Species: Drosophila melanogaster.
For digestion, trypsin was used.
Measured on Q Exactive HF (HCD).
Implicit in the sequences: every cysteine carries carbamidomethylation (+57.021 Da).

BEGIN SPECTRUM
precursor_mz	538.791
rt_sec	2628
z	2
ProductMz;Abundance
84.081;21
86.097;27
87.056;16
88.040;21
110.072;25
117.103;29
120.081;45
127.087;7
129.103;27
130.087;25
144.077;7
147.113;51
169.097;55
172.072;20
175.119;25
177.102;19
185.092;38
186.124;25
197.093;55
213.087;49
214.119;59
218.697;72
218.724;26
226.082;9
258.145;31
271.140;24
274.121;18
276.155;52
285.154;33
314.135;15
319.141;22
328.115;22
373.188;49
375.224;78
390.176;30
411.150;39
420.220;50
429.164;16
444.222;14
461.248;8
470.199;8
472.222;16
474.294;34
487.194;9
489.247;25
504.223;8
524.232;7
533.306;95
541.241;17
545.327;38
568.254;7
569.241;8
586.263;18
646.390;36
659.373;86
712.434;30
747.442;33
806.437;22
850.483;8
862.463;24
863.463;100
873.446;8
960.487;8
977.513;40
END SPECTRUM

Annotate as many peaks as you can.
84.081: imm(K-17)
87.056: imm(N)
120.081: imm(F)
129.103: y1-18
130.087: y1-17
144.077: internal-NG-28
147.113: y1
172.072: internal-NG
186.124: a2
197.093: b2-17
214.119: b2
258.145: y2-18
271.140: b3
276.155: y2
285.154: internal-NAV
319.141: internal-NGF
375.224: y3
390.176: internal-GFNA
474.294: y4
545.327: y5
586.263: b6-17
659.373: y6
806.437: y7
863.463: y8
960.487: y9-17
977.513: y9

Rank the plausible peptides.
VNGFNAVVEK
Confidence in the match: almost certain, 99%
Apparently also in the isolation window: DPDTIISASR (2+), giving y1 175.119, b2 213.087, b3 328.115, y4 420.220, b4 429.164, y5 533.306, y6 646.390, y8 862.463